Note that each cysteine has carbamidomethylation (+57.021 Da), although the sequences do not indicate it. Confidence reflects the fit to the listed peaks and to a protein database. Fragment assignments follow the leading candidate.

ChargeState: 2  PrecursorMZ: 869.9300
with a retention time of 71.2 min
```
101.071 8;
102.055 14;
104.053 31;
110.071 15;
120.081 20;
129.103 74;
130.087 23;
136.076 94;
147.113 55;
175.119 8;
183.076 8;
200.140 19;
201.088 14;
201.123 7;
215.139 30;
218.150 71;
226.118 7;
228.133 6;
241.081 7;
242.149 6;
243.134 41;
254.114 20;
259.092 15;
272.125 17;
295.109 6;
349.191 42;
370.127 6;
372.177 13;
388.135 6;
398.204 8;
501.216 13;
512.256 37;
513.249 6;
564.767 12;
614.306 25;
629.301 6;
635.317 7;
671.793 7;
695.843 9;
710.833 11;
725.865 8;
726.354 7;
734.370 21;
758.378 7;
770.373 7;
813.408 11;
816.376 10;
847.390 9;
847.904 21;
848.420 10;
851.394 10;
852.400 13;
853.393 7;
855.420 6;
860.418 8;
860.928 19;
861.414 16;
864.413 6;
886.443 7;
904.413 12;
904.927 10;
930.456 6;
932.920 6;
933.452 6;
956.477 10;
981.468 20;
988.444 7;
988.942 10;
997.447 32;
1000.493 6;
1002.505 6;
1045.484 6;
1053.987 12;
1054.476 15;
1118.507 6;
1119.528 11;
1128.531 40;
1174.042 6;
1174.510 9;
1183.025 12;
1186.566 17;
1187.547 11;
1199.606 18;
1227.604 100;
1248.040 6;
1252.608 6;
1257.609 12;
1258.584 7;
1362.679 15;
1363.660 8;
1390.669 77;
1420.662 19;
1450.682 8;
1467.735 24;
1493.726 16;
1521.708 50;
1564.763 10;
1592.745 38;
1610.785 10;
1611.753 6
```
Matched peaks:
147.113: y1 +K
218.150: y2 +A
349.191: y3 +M
512.256: y4 +Y
635.317: y10++
1467.735: y12 +PT
734.370: y12++
813.408: y14++ +SA
201.088: b2 +(+42.01)-AS
272.125: b3 +A
981.468: b9
1128.531: b10 +F
564.767: b10++
1227.604: b11 +V
614.306: b11++
1390.669: b12 +Y
695.843: b12++
1521.708: b13 +M
1592.745: b14 +A
129.103: y1-H2O
130.087: y1-NH3
200.140: y2-H2O
201.123: y2-NH3
1252.608: y10-NH3
183.076: b2-H2O
254.114: b3-H2O
1199.606: a11
1362.679: a12
860.928: p-H2O++
861.414: p-NH3++
241.081: internal EE-H2O
259.092: internal EE
295.109: internal YM
102.055: E immonium
104.053: M immonium
120.081: F immonium
136.076: Y immonium
Matches:
  (+42.01)-ASAPTPREEFVYMAK [almost certain, 99%]
Modifications: acetylation on the N-terminus
Calculated mass: 1737.8396 Da
Share of listed intensity explained: 63%
Bond coverage: 10 of 14
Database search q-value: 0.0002
Measured neutral mass: 1737.845 Da
Residues the ladder does not order: P4-T5, P6-E9

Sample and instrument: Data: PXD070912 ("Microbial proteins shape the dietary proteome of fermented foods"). Recorded for this sample: material: tempeh; extract: SDS lysate, S-Trap tryptic peptides. enzyme=trypsin. Fragmentation was carried out by HCD, with Orbitrap Exploris 480 as the instrument.